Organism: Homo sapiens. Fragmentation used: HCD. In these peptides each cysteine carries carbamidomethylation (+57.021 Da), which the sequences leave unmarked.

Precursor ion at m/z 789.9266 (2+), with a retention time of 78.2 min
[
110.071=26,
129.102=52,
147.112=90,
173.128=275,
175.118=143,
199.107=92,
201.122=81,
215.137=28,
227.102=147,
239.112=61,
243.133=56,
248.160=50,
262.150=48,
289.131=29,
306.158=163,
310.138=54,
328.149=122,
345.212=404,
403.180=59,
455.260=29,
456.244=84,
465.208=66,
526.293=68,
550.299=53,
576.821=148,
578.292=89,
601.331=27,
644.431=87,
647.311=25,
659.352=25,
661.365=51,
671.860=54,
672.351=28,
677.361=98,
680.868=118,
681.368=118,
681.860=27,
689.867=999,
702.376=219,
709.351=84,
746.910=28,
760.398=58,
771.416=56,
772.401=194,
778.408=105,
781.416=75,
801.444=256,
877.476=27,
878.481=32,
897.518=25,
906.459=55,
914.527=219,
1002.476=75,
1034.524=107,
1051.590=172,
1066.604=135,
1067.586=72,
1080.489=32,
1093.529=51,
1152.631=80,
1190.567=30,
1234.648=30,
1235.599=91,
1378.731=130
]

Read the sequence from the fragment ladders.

Precursor: m/z 789.9266; charge: 2+; neutral mass: 1577.839 Da.

y fragments, read from the C-terminus, starting with one water and one proton (19.018):
y1 147.112: +128.094 = K
y2 248.160: +101.048 = T
y3 345.212: +97.052 = P
y5 601.331: +256.119 = possibly Q + Q
y6 702.376: +101.045 = T
y7 801.444: +99.068 = V
y8 914.527: +113.083 = L/I
y9 1051.590: +137.063 = H
y10 1152.631: +101.041 = T
y12 1378.731: +226.100 = a gap, perhaps E + P
How far from the last y ion to MH+? 200.11 = a gap, perhaps L/I + S, or T + V

For the b series, read from the N-terminus and start from a proton (1.007):
b2 201.122: +200.115 = a gap, perhaps L/I + S, or T + V
b 778.408: +577.286 = a gap, left open
b 877.476: +99.068 = V
b 1234.648: +357.172 = a gap, left open
Going from the last b ion to the whole peptide (MH+ minus water): 326.19 = a gap, left open

From these steps alone: [200.115][226.100]THLVT[256.119]PTK. L stands for leucine or isoleucine, which have the same mass.

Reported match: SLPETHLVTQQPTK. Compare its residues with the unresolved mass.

- SL: calculated 200.116, observed 200.115
- PE: calculated 226.095, observed 226.100
- QQ: calculated 256.117, observed 256.119
Total: 1577.841 Da calculated, 1577.839 Da from the precursor.

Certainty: 0.99
Fragment annotation:
immonium H 110.071
y1-H2O 129.102
y1 147.112
a2 173.128
internal PT 199.107
b2 201.122
internal PE 227.102
internal TH 239.112
y2 248.160
internal PET-H2O 310.138
internal PET 328.149
y3 345.212
y4-H2O 455.260
y4-NH3 456.244
internal PETH 465.208
y9²⁺ 526.293
y10²⁺ 576.821
internal PETHL 578.292
y5 601.331
b6-H2O 647.311
internal PETHLV 677.361
y12-H2O²⁺ 680.868
y12-H2O²⁺ isotope 681.368
y12²⁺ 689.867
y6 702.376
b7-H2O 760.398
b7 778.408
prec-NH3²⁺ 781.416
y7 801.444
b8 877.476
y8 914.527
y9 1051.590
y10 1152.631
b11 1234.648
y12 1378.731